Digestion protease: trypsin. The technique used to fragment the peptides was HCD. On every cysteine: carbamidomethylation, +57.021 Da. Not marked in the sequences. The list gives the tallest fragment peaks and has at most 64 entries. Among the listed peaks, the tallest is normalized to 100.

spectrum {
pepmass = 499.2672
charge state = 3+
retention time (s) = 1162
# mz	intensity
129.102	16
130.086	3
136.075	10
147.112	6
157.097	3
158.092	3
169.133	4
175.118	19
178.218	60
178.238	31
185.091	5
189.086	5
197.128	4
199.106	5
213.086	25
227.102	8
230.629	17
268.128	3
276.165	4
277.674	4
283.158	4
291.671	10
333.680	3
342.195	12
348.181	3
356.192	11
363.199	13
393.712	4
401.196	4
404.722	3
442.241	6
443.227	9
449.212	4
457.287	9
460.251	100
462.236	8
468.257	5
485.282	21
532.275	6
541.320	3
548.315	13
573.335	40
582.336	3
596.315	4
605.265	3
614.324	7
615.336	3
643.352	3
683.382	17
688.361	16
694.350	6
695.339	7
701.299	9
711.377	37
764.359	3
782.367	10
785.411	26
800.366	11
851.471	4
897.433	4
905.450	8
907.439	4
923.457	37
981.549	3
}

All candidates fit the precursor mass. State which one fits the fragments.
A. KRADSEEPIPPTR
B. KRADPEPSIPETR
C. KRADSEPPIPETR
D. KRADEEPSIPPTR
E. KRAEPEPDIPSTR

KRAEPEPDIPSTR, listed as E.

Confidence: confident, 99%
Annotation: PS-CO internal (157.097), y1-NH3 (158.092), y1 (175.118), PS internal (185.091), ST internal (189.086), EP-CO internal (199.106), PD internal (213.086), EP internal (227.102), y4^2 (230.629), y2 (276.165), b5-NH3^2 (283.158), b5^2 (291.671), b6^2 (356.192), y3 (363.199), b7^2 (404.722), y4-H2O (442.241), y4-NH3 (443.227), a4 (457.287), y4 (460.251), b8^2 (462.236), b4-NH3 (468.257), b4 (485.282), y5 (573.335), b5 (582.336), a6 (683.382), y6 (688.361), b6-NH3 (694.350), b6 (711.377), y7 (785.411), y8-NH3 (897.433), b8-H2O (905.450), b8 (923.457)